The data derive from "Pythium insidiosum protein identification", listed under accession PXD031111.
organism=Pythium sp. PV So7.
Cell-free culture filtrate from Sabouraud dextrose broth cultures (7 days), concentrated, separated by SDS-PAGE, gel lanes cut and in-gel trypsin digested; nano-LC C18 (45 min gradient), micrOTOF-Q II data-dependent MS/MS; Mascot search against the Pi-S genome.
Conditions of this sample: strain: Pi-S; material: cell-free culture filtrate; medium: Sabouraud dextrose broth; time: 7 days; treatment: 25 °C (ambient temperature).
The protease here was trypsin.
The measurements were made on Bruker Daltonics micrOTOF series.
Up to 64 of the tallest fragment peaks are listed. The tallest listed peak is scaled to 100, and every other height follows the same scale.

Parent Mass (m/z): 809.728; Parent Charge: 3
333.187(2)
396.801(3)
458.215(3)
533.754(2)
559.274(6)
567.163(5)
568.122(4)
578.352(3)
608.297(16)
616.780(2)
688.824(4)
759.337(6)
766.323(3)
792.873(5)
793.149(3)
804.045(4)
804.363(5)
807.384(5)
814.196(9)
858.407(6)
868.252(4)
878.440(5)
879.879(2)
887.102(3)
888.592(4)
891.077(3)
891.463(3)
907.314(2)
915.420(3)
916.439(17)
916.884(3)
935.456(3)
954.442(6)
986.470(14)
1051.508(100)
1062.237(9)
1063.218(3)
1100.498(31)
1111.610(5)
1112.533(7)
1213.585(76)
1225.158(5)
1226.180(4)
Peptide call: LAAEC(cam)DVVGANIYPFFTPEGEK (good)
Elemental formula: C110H163N25O35S; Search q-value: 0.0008; From protein: glucan endo-1,3-beta-D-glucosidase (P43SY_012118, A0AAD5LTQ3); Position in protein: 183-204
Peak identities: 559.274 [y5], 807.384 [y7 +FT], 954.442 [y8 +F], 1051.508 [y9 +P], 759.337 [b7], 858.407 [b8 +V], 915.420 [b9 +G], 986.470 [b10 +A], 1100.498 [b11 +N], 1213.585 [b12 +I], 804.045 [prec-NH3(3+)]